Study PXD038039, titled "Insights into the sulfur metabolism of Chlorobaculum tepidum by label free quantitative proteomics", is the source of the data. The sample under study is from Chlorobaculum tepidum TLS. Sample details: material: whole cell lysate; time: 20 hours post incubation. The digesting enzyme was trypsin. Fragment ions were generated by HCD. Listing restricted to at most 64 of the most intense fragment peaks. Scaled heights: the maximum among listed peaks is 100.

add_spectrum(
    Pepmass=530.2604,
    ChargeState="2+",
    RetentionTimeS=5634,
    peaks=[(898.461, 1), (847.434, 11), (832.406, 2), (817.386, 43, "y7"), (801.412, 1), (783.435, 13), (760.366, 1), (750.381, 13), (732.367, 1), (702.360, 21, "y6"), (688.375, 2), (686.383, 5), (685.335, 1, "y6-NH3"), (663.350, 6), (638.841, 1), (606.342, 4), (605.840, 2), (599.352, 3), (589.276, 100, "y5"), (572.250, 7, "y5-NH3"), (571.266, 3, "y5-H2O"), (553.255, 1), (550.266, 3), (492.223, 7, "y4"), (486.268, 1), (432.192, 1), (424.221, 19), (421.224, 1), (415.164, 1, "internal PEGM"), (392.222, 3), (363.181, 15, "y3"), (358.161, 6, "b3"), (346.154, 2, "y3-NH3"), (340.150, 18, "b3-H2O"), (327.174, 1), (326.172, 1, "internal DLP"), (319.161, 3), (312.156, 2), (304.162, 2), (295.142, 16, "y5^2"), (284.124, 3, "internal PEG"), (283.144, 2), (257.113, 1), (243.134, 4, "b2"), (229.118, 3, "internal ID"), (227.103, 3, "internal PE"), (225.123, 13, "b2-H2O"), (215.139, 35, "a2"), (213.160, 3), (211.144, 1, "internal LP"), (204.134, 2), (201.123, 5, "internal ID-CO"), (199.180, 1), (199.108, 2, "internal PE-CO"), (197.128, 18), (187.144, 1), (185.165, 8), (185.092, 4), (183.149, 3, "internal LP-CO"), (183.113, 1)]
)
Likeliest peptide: EIDLPEGMR (99%)
Molecular formula: C44H74N12O16S; Theoretical neutral mass: 1058.5066 Da; Mass error: -0.4 ppm; Bond coverage: 5 of 8; From protein: Protein QmcA (CT0796, Q8KE93); Position in protein: 161-169; Organism: Chlorobaculum tepidum; Precursor neutral mass: 1058.506 Da
Likely co-fragmented peptide: IVPSLEM(+15.99)VR, charge 2, m/z 530.30; its peaks: 213.16 -> b2 | 421.22 -> y3 | 550.27 -> y4 | 663.35 -> y5 | 750.38 -> y6 | 847.43 -> y7